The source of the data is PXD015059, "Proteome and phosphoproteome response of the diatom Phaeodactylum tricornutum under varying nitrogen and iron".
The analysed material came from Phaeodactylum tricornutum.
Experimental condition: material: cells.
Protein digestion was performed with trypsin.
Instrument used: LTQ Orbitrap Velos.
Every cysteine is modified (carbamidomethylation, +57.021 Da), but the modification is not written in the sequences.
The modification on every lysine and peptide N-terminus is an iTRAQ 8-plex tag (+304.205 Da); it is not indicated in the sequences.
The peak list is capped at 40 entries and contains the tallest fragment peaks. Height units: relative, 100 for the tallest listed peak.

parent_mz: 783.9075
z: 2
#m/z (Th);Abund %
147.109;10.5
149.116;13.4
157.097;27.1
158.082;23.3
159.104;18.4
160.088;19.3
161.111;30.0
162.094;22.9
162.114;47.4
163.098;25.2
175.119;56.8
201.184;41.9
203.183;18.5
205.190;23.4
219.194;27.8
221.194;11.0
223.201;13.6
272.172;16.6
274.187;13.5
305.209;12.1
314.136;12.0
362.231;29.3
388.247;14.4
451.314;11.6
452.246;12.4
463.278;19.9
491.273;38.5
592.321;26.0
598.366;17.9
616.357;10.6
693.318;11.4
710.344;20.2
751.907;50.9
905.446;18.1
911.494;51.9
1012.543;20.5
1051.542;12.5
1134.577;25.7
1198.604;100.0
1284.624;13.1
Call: GETPSEIAGM(+15.99)VR [99%]
Mods: oxidation on M10 | Chemical formula: C58[13C]7H111N18[15N]O23S | Theoretical neutral mass: 1565.8026 Da | Mass error: -1.4 ppm | Matched intensity: 36% | Backbone bonds with an ion: 6 of 11 | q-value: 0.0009 | Precursor neutral mass: 1565.800 Da
Fragment annotation: 175.119 y1, 274.187 y2, 305.209 tag ion, 362.231 b1, 463.278 a2, 491.273 b2, 592.321 b3, 598.366 y6-CH4SO, 751.907 precursor-CH4SO²⁺, 905.446 b6, 911.494 y9-CH4SO, 1012.543 y10-CH4SO